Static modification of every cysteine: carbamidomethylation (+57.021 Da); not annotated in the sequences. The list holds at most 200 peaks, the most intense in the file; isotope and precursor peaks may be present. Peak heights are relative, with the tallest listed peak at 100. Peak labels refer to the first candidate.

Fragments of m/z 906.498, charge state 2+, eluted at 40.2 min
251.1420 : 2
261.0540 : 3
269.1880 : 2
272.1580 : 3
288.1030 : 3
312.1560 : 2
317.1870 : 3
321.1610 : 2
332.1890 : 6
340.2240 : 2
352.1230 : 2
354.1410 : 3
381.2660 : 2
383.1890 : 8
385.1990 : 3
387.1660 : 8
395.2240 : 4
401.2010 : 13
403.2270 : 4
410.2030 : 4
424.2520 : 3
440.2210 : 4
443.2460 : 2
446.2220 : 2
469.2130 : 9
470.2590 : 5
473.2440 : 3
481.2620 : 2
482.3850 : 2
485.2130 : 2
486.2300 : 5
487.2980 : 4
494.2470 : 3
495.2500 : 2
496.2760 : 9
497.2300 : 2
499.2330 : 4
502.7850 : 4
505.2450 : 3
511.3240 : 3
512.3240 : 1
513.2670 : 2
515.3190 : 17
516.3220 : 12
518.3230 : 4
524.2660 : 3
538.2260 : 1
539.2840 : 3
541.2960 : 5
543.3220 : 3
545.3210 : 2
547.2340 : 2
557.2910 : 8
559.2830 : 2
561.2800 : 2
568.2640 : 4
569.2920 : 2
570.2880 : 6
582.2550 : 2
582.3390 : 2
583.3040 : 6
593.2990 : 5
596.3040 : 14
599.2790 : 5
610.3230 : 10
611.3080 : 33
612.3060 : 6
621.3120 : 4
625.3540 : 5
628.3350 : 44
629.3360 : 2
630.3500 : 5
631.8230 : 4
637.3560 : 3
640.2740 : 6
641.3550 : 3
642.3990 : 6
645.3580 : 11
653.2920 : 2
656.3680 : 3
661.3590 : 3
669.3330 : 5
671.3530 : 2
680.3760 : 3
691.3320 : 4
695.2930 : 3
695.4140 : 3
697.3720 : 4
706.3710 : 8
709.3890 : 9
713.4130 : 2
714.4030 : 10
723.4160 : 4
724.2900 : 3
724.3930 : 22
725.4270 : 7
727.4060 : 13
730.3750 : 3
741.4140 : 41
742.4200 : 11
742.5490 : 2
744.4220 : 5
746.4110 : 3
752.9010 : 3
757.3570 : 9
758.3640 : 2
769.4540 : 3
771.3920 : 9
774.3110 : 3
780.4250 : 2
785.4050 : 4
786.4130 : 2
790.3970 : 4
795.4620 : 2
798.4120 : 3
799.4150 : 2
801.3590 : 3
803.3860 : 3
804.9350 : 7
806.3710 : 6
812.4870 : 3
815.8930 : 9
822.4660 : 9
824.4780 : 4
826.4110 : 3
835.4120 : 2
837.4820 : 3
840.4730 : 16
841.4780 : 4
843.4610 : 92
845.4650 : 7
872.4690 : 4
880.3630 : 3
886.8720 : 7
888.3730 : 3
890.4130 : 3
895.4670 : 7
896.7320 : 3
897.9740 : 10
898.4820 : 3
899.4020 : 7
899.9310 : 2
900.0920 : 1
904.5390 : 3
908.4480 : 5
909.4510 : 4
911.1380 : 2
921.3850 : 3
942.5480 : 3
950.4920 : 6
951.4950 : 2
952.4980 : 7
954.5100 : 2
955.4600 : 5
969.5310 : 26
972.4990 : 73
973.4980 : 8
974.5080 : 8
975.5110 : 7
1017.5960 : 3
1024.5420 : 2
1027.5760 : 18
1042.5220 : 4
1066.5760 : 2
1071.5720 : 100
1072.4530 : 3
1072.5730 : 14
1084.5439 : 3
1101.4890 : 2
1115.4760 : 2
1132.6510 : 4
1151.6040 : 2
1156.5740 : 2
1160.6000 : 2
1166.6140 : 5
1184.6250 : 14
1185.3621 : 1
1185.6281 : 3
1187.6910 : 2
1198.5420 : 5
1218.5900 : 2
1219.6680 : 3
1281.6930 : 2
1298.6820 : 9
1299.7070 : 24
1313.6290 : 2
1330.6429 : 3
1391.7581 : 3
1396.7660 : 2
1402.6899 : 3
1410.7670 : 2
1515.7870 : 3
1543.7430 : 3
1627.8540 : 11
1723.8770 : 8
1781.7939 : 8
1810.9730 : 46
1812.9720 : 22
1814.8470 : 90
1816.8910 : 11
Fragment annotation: 1071.5720 y9, 843.4610 y7, 972.4990 y8, 628.3350 b6, 741.4140 b7, 611.3080 b6-NH3, 969.5310 b9, 724.3930 b7-NH3, 840.4730 b8, 1072.5730 y9 M+1, 401.2010 b4, 742.4200 b7 M+1, 645.3580 y5, 1627.8540 y14, 610.3230 b6-H2O, 897.9740 prec-NH3^2, 496.2760 b5-H2O, 1298.6820 y11, 822.4660 b8-H2O, 383.1890 b4-H2O, 1723.8770 y15-NH3, 973.4980 y8 M+1, 974.5080 y8 M+2, 975.5110 y8 M+3, 952.4980 b9-NH3, 612.3060 b6-NH3 M+1, 470.2590 int. ELNI, 955.4600 y8-NH3, 403.2270 y3, 841.4780 b8 M+1, 723.4160 b7-H2O, 746.4110 y6, 812.4870 a8, 898.4820 prec-NH3^2 M+1, 1391.7581 b13-H2O, 272.1580 b3, 629.3360 b6 M+1, 569.2920 int. PTEIQ, 1281.6930 y11-NH3, 1066.5760 b10
ID: ALSELNIVEPTEIQQK
Assignment confidence: 99%
Modifications: none | Molecular formula: C79H134N20O28 | Explained intensity: 44% | Source protein: ATP-dependent RNA helicase DeaD (SAMN05444388_110135, A0A1M5SU20) | Organism: Flavobacterium johnsoniae | Residues whose order the peaks leave open: A1-L2, E12-I13, Q14-K16

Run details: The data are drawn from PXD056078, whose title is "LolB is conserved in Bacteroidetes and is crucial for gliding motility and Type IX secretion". The sample was obtained from Flavobacterium johnsoniae. The protease used was trypsin. Mass spectrometer: timsTOF Pro.